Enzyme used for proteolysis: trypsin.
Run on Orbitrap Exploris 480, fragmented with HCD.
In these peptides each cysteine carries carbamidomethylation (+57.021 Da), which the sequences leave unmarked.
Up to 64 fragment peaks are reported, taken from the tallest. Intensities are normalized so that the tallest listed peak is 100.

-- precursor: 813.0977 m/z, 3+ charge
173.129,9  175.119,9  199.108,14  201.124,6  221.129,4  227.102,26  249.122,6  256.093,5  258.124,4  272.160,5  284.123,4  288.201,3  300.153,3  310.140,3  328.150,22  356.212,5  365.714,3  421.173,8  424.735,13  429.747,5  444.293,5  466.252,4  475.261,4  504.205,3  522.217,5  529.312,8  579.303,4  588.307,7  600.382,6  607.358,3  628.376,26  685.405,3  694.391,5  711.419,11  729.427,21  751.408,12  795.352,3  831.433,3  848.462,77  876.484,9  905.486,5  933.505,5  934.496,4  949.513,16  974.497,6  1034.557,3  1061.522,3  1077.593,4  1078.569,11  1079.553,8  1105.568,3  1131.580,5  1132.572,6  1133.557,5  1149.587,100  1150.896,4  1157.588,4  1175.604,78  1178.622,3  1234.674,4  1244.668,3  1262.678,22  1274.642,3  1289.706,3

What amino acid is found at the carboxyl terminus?
Arginine (R)

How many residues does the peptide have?
23 residues long.

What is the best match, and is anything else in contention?
RGTTLVTFGTDLPETPGSYGVLR
Reliability: high
Also possible: n/a

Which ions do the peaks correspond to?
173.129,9 [int. VT-CO]  175.119,9 [y1]  199.108,14 [int. TP]  201.124,6 [int. VT]  221.129,4 [int. TF-CO]  227.102,26 [int. PE]  249.122,6 [int. TF]  256.093,5 [unassigned]  258.124,4 [unassigned]  272.160,5 [unassigned]  284.123,4 [unassigned]  288.201,3 [y2]  300.153,3 [unassigned]  310.140,3 [int. PET-H2O]  328.150,22 [int. PET]  356.212,5 [b7-H2O(2+)]  365.714,3 [unassigned]  421.173,8 [int. FGTD]  424.735,13 [y8(2+)]  429.747,5 [b8-H2O(2+)]  444.293,5 [y4]  466.252,4 [y9-H2O(2+)]  475.261,4 [y9(2+)]  504.205,3 [unassigned]  522.217,5 [unassigned]  529.312,8 [b5]  579.303,4 [y11-H2O(2+)]  588.307,7 [y11(2+)]  600.382,6 [a6]  607.358,3 [y5]  628.376,26 [b6]  685.405,3 [unassigned]  694.391,5 [y6]  711.419,11 [b7-H2O]  729.427,21 [b7]  751.408,12 [y7]  795.352,3 [unassigned]  831.433,3 [y8-NH3]  848.462,77 [y8]  876.484,9 [b8]  905.486,5 [unassigned]  933.505,5 [b9]  934.496,4 [unassigned]  949.513,16 [y9]  974.497,6 [unassigned]  1034.557,3 [b10]  1061.522,3 [y10-NH3]  1077.593,4 [unassigned]  1078.569,11 [y10]  1079.553,8 [unassigned]  1105.568,3 [unassigned]  1131.580,5 [b11-H2O]  1132.572,6 [b11-NH3]  1133.557,5 [unassigned]  1149.587,100 [b11]  1150.896,4 [unassigned]  1157.588,4 [y11-H2O]  1175.604,78 [y11]  1178.622,3 [unassigned]  1234.674,4 [a12]  1244.668,3 [b12-H2O]  1262.678,22 [b12]  1274.642,3 [unassigned]  1289.706,3 [unassigned]